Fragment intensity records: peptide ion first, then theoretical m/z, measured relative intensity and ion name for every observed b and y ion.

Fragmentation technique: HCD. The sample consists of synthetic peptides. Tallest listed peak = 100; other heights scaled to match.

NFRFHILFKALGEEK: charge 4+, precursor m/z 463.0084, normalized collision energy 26
> 921.5040 12 <y8>
> 774.4356 13 <y7>
> 702.3470 69 <b5>
> 646.3406 35 <y6>
> 637.8615 34 <b10++>
> 602.3429 38 <b9++>
> 578.9945 39 <y14+++>
> 575.3035 37 <y5>
> 574.3397 78 <y10++>
> 568.3070 18 <b14+++>
> 538.2954 30 <b8++>
> 529.9717 28 <y13+++>
> 525.2928 27 <b13+++>
> 517.7977 99 <y9++>
> 464.7612 40 <b7++>
> 462.2195 100 <y4>
> 461.2556 26 <y8++>
> 425.5768 36 <b10+++>
> 408.2192 58 <b6++>
> 387.7214 6 <y7++>
> 383.2289 10 <y10+++>
> 351.6772 87 <b5++>
> 323.6740 8 <y6++>
> 288.1554 26 <y5++>
> 276.1554 39 <y2>
> 147.1128 41 <y1>

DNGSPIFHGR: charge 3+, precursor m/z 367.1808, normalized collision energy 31
> 726.4045 14 <y6>
> 629.3518 35 <y5>
> 516.2678 100 <y4>
> 407.2219 1 <y7++>
> 369.1993 34 <y3>
> 363.7059 34 <y6++>
> 315.1795 8 <y5++>
> 287.0986 1 <b3>
> 258.6375 10 <y4++>
> 232.1404 16 <y2>
> 230.0771 6 <b2>
> 185.1033 7 <y3++>
> 175.1190 10 <y1>

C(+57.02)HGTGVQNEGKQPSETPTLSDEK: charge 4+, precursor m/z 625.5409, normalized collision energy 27
> 1203.5740 13 <y11>
> 890.4465 19 <y8>
> 880.4209 33 <y16++>
> 855.8787 39 <b16++>
> 854.3574 10 <b8>
> 823.3994 13 <y15++>
> 805.3548 46 <b15++>
> 789.3989 100 <y7>
> 758.8781 20 <y14++>
> 740.3145 19 <b7>
> 692.3461 21 <y6>
> 648.7911 30 <b12++>
> 612.2559 59 <b6>
> 603.2725 9 <b17+++>
> 602.2906 10 <y11++>
> 591.2985 10 <y5>
> 513.1874 9 <b5>
> 492.2036 11 <b9++>
> 478.2144 22 <y4>
> 445.7269 13 <y8++>
> 395.2031 97 <y7++>
> 370.6609 9 <b7++>
> 276.1554 17 <y2>

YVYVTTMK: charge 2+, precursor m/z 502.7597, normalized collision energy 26
> 841.4488 11 <y7>
> 742.3804 100 <y6>
> 579.3171 11 <y5>
> 480.2487 11 <y4>
> 426.2024 2 <b3>
> 421.2280 1 <y7++>
> 379.2010 4 <y3>
> 371.6938 2 <y6++>
> 278.1533 2 <y2>
> 263.1390 24 <b2>
> 147.1128 2 <y1>

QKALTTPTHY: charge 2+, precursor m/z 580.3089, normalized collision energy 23
> 903.4570 100 <y8>
> 841.4778 4 <b8>
> 832.4199 37 <y7>
> 719.3359 66 <y6>
> 643.3774 9 <b6>
> 618.2882 49 <y5>
> 542.3297 6 <b5>
> 517.2405 59 <y4>
> 516.2797 17 <y9++>
> 489.7720 35 <b9++>
> 441.2820 11 <b4>
> 420.1878 4 <y3>
> 328.1979 23 <b3>
> 319.1401 21 <y2>
> 257.1608 13 <b2>
> 182.0812 9 <y1>

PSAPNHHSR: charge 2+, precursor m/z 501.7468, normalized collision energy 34
> 905.4337 43 <y8>
> 818.4016 27 <y7>
> 747.3645 100 <y6>
> 741.3427 5 <b7>
> 650.3117 11 <y5>
> 536.2688 15 <y4>
> 467.2249 4 <b5>
> 453.2205 23 <y8++>
> 409.7044 44 <y7++>
> 399.2099 24 <y3>
> 374.1859 63 <y6++>
> 325.6595 4 <y5++>
> 262.1510 11 <y2>
> 256.1292 19 <b3>
> 185.0921 22 <b2>
> 175.1190 12 <y1>

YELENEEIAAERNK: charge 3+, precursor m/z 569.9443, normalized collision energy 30
> 1173.5858 7 <y10>
> 1059.5430 4 <y9>
> 930.5003 11 <y8>
> 907.3680 2 <b7>
> 801.4577 19 <y7>
> 772.8812 24 <y13++>
> 708.3599 100 <y12++>
> 688.3737 42 <y6>
> 651.8179 40 <y11++>
> 617.3365 19 <y5>
> 587.2966 25 <y10++>
> 546.2994 8 <y4>
> 535.2399 1 <b4>
> 530.2751 7 <y9++>
> 417.2568 7 <y3>
> 406.1973 2 <b3>
> 401.2325 2 <y7++>
> 344.6905 4 <y6++>
> 309.1719 1 <y5++>
> 293.1132 47 <b2>
> 147.1128 8 <y1>

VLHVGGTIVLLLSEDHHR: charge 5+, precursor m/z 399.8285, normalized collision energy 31
> 1006.5065 2 <y8>
> 893.4224 30 <y7>
> 876.5302 25 <b9>
> 780.3383 100 <y6>
> 777.4617 54 <b8>
> 693.3063 24 <y5>
> 666.3751 5 <y11++>
> 664.3777 81 <b7>
> 564.2637 36 <y4>
> 563.3300 14 <b6>
> 560.2989 5 <y9++>
> 506.3085 8 <b5>
> 503.7569 16 <y8++>
> 449.2871 17 <b4>
> 449.2368 64 <y3>
> 447.2148 60 <y7++>
> 390.6728 89 <y6++>
> 389.2345 3 <b8++>
> 350.2187 57 <b3>
> 347.1568 11 <y5++>
> 332.6925 3 <b7++>
> 312.1779 41 <y2>
> 282.6355 9 <y4++>
> 225.1220 17 <y3++>
> 213.1598 6 <b2>
> 175.1190 61 <y1>

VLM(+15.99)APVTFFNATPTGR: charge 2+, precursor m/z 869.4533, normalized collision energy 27
> 1525.7468 4 <y14>
> 1378.7114 29 <y13>
> 1308.6656 51 <b12>
> 1307.6743 100 <y12>
> 1210.6215 6 <y11>
> 1207.6180 1 <b11>
> 1136.5809 1 <b10>
> 1111.5531 25 <y10>
> 1022.5380 1 <b9>
> 1010.5054 16 <y9>
> 875.4695 3 <b8>
> 863.4370 19 <y8>
> 819.9191 3 <y15++>
> 763.3770 7 <y14++>
> 728.4011 3 <b7>
> 716.3686 12 <y7>
> 689.8593 9 <y13++>
> 654.3408 29 <y12++>
> 627.3535 5 <b6>
> 602.3256 6 <y6>
> 531.2885 13 <y5>
> 528.2850 4 <b5>
> 431.2323 30 <b4>
> 430.2408 39 <y4>
> 360.1952 54 <b3>
> 333.1881 1 <y3>
> 232.1404 3 <y2>
> 213.1598 10 <b2>
> 175.1190 1 <y1>

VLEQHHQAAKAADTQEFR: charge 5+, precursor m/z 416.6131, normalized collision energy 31
> 1014.5115 4 <b9>
> 937.4374 2 <y8>
> 872.4373 2 <b7>
> 866.4003 2 <y7>
> 744.3787 3 <b6>
> 700.3575 3 <b13++>
> 642.8440 8 <b12++>
> 607.3254 8 <b11++>
> 607.3198 8 <b5>
> 579.2885 8 <y4>
> 537.2659 5 <y14+++>
> 507.7594 4 <b9++>
> 500.9233 1 <b14+++>
> 472.2408 5 <b8++>
> 451.2299 73 <y3>
> 436.7223 4 <b7++>
> 372.6930 3 <b6++>
> 322.1874 100 <y2>
> 226.1186 1 <y3++>
> 213.1598 17 <b2>
> 175.1190 53 <y1>
> 161.5973 1 <y2++>

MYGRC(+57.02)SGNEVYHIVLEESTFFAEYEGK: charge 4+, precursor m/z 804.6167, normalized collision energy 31
> 1317.5350 9 <b11>
> 1187.0355 4 <b20++>
> 1178.5364 14 <y10>
> 1154.4717 7 <b10>
> 1113.5013 9 <b19++>
> 1091.5044 15 <y9>
> 1062.9775 9 <b18++>
> 1019.4615 37 <b17++>
> 990.4567 32 <y8>
> 955.4447 52 <y24+++>
> 954.9402 54 <b16++>
> 890.4189 42 <b15++>
> 843.3883 100 <y7>
> 833.8769 61 <b14++>
> 784.3427 46 <b13++>
> 775.3565 1 <y13++>
> 727.8006 45 <b12++>
> 718.8145 1 <y12++>
> 696.3199 89 <y6>
> 636.9626 6 <b16+++>
> 625.2828 36 <y5>
> 593.9484 1 <b15+++>
> 577.7395 4 <b10++>
> 556.2537 2 <b14+++>
> 546.2559 2 <y9++>
> 528.2053 6 <b9++>
> 523.2309 2 <b13+++>
> 496.2402 34 <y4>
> 495.7320 6 <y8++>
> 485.5362 1 <b12+++>
> 422.1978 9 <y7++>
> 333.1768 12 <y3>
> 204.1343 24 <y2>
> 147.1128 6 <y1>

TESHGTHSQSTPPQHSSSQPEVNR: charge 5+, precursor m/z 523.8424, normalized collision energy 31
> 1153.4868 5 <b11>
> 937.4066 4 <b18++>
> 850.3746 7 <b16++>
> 750.3165 7 <b7>
> 738.3291 17 <b14++>
> 667.9597 25 <b19+++>
> 625.2735 46 <b18+++>
> 614.3256 100 <y5>
> 613.2576 31 <b6>
> 596.2628 7 <b17+++>
> 577.2471 21 <b11++>
> 567.2521 18 <b16+++>
> 538.2415 9 <b15+++>
> 526.7232 16 <b10++>
> 517.2729 47 <y4>
> 483.2072 21 <b9++>
> 419.1779 5 <b8++>
> 388.2303 98 <y3>
> 375.6619 4 <b7++>
> 307.6665 100 <y5++>
> 289.1619 28 <y2>
> 231.0975 12 <b2>
> 175.1190 10 <y1>

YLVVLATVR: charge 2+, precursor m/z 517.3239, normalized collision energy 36
> 870.5771 11 <y8>
> 757.4930 100 <y7>
> 658.4246 78 <y6>
> 559.3562 60 <y5>
> 446.2722 25 <y4>
> 376.2231 13 <b3>
> 375.2350 7 <y3>
> 277.1547 71 <b2>
> 274.1874 3 <y2>
> 175.1190 16 <y1>